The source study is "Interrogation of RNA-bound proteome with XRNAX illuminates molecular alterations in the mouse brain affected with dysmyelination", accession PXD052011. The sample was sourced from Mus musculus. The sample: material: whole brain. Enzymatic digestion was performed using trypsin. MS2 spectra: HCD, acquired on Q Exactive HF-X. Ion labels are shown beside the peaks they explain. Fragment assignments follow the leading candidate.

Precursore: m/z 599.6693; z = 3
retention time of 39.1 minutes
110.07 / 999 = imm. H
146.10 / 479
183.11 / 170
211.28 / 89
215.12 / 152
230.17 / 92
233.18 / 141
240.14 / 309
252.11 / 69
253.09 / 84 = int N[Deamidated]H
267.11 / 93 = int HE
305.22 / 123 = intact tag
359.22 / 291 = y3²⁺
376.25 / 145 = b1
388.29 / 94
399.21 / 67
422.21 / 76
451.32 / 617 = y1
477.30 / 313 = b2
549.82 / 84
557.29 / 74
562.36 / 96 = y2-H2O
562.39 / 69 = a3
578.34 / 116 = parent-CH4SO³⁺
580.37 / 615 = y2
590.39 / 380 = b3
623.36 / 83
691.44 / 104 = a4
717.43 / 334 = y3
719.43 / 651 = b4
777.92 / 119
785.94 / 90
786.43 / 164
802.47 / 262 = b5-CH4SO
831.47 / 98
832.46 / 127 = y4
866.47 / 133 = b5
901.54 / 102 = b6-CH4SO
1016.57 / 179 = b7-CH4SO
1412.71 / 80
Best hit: [TMTpro]-ATLEM[Oxidation]VN[Deamidated]HEK[TMTpro]
Confidence: 0.85
Alternative assignments: [TMTpro]-ATLEM[Oxidation]VNHEK[TMTpro] isolated at M+1 (0.15)
Modifications: a TMTpro tag on the N-terminus, oxidation on M5, deamidation on N7 and a TMTpro tag on K10 | Monoisotopic mass: 1795.9635 Da | Mass error: +12.5 ppm | Order not shown by the fragments: none